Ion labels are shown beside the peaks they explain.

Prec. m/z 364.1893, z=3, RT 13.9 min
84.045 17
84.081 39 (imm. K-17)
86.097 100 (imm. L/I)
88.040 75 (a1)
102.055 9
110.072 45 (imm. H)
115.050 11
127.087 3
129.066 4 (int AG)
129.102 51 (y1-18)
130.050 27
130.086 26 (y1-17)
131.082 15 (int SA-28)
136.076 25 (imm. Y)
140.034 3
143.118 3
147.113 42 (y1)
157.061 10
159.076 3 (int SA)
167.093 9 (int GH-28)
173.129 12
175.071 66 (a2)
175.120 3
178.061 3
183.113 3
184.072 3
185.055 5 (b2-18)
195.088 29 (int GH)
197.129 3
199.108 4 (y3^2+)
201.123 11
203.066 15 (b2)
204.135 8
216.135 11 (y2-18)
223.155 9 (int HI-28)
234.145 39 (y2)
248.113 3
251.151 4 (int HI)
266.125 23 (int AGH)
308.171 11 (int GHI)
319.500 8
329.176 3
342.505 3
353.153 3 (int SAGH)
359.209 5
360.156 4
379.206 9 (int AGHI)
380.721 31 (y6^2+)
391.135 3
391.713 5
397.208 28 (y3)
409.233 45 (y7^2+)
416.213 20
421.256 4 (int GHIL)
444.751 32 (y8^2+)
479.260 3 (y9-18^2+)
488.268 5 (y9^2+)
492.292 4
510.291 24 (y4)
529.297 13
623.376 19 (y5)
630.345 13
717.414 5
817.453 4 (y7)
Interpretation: DSAGHILYSK
Reliability: 0.99
Modified residues: none
Elemental formula: C48H75N13O16
Monoisotopic mass: 1089.5455 Da
Error: +0.5 ppm
Cleavages seen: 9 of 9
From protein: Transmembrane emp24 domain-containing protein 10 (TMED10, P49755)
Residues: 78-87
Organism: Homo sapiens

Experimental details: Material from Homo sapiens was analysed. Conditions of this sample: run type: fraction series; strain: Hep3B; material: cells; health: hepatocellular carcinoma; method: Q Exactive, data-dependent LC-MS/MS; fraction: fraction 22. The experiment used HCD for fragmentation.